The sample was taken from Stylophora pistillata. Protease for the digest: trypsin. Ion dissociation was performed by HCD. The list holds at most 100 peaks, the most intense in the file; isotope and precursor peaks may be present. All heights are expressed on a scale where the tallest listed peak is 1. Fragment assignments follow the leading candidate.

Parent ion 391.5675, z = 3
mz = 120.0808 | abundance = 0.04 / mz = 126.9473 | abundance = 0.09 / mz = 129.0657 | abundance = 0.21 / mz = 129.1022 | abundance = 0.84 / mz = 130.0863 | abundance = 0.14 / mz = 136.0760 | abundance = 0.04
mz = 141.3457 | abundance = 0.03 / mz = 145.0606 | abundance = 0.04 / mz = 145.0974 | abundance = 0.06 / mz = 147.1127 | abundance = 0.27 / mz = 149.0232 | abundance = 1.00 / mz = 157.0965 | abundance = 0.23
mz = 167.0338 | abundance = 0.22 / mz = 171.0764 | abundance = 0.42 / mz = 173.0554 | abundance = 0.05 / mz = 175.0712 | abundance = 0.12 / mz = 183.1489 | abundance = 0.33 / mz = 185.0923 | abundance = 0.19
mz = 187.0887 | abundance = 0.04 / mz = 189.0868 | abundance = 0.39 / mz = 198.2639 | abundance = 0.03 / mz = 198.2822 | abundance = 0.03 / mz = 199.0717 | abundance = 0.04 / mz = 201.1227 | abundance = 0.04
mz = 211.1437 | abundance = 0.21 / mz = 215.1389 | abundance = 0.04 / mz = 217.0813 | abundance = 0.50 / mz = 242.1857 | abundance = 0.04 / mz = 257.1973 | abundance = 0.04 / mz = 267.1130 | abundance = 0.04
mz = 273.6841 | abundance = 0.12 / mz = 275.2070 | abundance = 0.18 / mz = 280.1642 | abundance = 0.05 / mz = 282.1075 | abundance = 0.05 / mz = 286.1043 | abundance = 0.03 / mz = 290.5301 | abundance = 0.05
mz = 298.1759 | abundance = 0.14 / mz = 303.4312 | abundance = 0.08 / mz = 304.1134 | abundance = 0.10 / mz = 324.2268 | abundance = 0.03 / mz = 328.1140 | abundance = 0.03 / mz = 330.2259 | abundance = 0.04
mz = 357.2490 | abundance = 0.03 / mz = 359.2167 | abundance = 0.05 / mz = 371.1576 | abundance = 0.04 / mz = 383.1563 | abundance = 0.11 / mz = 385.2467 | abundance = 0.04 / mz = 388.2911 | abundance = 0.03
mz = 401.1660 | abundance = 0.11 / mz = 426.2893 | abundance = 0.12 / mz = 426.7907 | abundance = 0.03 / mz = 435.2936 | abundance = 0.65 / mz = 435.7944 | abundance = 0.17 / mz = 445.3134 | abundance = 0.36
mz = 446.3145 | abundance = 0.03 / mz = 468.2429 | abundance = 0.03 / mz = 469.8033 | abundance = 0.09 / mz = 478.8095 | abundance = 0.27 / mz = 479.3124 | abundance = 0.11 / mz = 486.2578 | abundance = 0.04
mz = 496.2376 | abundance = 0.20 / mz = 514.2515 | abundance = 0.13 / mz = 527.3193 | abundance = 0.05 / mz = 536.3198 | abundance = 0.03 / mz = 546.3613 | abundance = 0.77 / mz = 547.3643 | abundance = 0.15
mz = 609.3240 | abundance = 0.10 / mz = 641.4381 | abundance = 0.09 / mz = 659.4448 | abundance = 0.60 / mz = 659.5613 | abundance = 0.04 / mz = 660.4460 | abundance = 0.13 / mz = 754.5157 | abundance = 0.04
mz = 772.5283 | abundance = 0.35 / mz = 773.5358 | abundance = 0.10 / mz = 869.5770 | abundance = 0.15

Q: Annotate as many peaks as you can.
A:
y1 147.11
y2 275.21
y3 388.29
y4 445.31
y5 546.36
y5(2+) 273.68
y6 659.44
y6(2+) 330.23
y7 772.53
y8 869.58
y8(2+) 435.29
y8(3+) 290.53
y9(2+) 478.81
y10(2+) 536.32
b2 217.08
b3 304.11
b4 401.17
b5 514.25
y1-H2O 129.10
y1-NH3 130.09
y2-H2O 257.20
y6-H2O 641.44
y7-H2O 754.52
y8-H2O(2+) 426.29
y9-H2O(2+) 469.80
y10-H2O(2+) 527.32
b2-H2O 199.07
b3-H2O 286.10
b4-H2O 383.16
b5-H2O 496.24
b6-H2O 609.32
a2 189.09
a5 486.26
int(SP-CO) 157.10
int(PL-CO) 183.15
int(SP) 185.09
int(PL) 211.14
int(LT) 215.14
int(LK) 242.19
int(SPL-H2O) 280.16
int(SPL) 298.18
int(PLL) 324.23
int(LLTG) 385.25
y8-H2O(2+)+i 426.79
y8(2+)+i 435.79
y4+i 446.31
y9(2+)+i 479.31
y5+i 547.36
y6+i 660.45
y7+i 773.54

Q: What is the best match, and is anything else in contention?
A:
* TDSPLLTGLKK - 0.99